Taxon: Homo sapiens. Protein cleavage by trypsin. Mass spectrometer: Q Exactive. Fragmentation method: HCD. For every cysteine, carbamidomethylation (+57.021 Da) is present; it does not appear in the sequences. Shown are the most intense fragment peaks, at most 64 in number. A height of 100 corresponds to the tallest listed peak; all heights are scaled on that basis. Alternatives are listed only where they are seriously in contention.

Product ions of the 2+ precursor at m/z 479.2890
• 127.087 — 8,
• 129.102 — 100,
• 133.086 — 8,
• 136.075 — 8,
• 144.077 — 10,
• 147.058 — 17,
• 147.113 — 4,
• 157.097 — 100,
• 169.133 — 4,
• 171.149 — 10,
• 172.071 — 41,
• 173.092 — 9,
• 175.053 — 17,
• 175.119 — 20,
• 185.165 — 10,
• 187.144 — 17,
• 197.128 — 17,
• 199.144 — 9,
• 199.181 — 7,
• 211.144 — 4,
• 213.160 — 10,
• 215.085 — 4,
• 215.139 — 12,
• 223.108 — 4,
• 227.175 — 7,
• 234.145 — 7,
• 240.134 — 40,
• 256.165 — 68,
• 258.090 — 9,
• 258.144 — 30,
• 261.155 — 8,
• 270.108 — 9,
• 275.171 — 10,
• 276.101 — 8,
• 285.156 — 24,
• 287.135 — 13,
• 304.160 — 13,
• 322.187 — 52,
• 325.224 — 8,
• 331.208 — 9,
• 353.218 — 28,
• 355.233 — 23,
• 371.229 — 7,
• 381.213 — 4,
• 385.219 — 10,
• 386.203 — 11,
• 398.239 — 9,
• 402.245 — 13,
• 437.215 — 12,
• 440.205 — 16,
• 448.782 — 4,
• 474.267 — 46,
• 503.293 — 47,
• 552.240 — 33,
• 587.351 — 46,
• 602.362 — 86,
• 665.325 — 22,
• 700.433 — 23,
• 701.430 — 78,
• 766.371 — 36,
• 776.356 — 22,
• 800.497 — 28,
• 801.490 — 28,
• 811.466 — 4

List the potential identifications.
[Carbamyl]-LTLLAQQK (90%)

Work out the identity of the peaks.
129.102 a1+
147.113 y1+
157.097 b1+
240.134 b2-H2O+
258.144 b2+
275.171 y2+
353.218 b3-H2O+
371.229 b3+
385.219 y3-H2O+
386.203 y3-NH3+
474.267 y4+
587.351 y5+
700.433 y6+
801.490 y7+
811.466 b7+

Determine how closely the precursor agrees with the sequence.
The error is -2.1 ppm, given a calculated m/z of 479.2900.

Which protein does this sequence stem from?
Long-chain-fatty-acid--CoA ligase 4 (ACSL4, O60488), residues 623 to 630.